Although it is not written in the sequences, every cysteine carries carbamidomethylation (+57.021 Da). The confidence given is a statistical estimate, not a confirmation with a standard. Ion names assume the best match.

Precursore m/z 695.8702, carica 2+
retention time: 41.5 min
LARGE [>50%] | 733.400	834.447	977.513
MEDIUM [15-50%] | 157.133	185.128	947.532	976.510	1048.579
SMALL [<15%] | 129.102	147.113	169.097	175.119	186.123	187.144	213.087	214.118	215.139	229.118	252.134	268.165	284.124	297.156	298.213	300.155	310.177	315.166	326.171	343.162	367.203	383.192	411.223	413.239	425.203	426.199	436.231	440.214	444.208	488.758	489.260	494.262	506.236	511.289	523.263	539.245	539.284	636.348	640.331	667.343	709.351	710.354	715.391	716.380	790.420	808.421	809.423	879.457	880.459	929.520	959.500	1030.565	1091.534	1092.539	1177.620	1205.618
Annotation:
733.40 → y6
834.45 → y7
1048.58 → y9
947.53 → y8
214.12 → b3
1177.62 → y10
523.26 → y4
229.12 → int VE
315.17 → a4
426.20 → b5-H2O
444.21 → b5
640.33 → b7-H2O
343.16 → b4
539.28 → b6-H2O
175.12 → y1
436.23 → y3
186.12 → a3
929.52 → y8-H2O
215.14 → int TL
636.35 → y5
187.14 → int TL-CO
715.39 → y6-H2O
367.20 → y6++
1030.57 → y9-H2O
506.24 → y4-NH3
Putative peptide: GGVETLTPISFNR
Reliability: 99%
Could also be: nothing close
Elemental formula: C61H99N17O20
Monoisotopic mass: 1389.7252 Da
Mass error: +0.4 ppm
Intensity explained: 49%
Bonds covered: 9 of 12
Observed mass: 1389.726 Da
Probable second peptide in the scan: IAIDPAVGLNDYK, charge 2, m/z 694.87; its peaks: y1 147.11, b2 185.13, b3 298.21, y2 310.18, b4 413.24, y3 425.20, y4 539.25, y6 709.35, y7 808.42, y8 879.46, y9 976.51, y10 1091.53

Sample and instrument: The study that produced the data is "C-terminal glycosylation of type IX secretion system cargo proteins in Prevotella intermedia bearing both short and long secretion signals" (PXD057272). This sample is of Prevotella intermedia ATCC 25611 = DSM 20706 origin. Experimental condition: strain: ATCC 25611; medium: brain-heart infusion and tryptic soy broth with hemin, vitamin K and cysteine; time: 24 h growth. The protease used was trypsin. The peptides were measured on Orbitrap Fusion Lumos.